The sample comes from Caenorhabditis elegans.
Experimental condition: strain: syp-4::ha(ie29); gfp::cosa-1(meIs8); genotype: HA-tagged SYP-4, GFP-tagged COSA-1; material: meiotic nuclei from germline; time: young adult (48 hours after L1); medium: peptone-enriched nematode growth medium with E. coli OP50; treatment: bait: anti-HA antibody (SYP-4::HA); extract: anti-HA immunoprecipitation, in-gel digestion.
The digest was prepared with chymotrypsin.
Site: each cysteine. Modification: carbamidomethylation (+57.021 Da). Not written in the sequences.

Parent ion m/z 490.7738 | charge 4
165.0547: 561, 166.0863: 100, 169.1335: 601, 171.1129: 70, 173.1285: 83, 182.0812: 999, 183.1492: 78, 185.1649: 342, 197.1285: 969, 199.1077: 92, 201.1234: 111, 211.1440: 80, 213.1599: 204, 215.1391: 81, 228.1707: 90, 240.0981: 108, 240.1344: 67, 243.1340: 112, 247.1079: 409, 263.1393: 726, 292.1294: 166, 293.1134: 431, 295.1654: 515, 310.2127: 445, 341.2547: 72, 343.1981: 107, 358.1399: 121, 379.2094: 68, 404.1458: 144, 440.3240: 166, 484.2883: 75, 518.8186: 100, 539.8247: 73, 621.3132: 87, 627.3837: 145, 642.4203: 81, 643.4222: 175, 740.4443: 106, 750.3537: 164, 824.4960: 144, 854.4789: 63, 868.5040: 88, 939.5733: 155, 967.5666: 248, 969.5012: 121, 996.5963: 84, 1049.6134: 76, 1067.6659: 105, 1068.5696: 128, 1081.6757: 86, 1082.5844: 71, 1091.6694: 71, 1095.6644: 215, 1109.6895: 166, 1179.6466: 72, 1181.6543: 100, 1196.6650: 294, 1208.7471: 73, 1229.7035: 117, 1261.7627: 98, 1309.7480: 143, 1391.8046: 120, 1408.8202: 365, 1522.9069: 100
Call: LVKVDGKKVNPTELEQY
Conf.: fairly confident
Chemical formula: C88H146N22O28
Theoretical neutral mass: 1959.0677 Da
Precursor error: -0.8 ppm
Matched intensity: 24%
Bonds covered: 6 of 16
Neutral mass: 1959.066 Da
Order not fixed by the main ion series: L1-V2, D5-N10, P11-E13, L14-Q16
Ions assigned: y1 (182.0812); y2-NH3 (293.1134); b13 (1408.8202); a2 (185.1649); b2 (213.1599); b4 (440.3240); y2-H2O (292.1294); int. KVD (343.1981); b12-H2O (1261.7627); b10 (1081.6757); b3 (341.2547)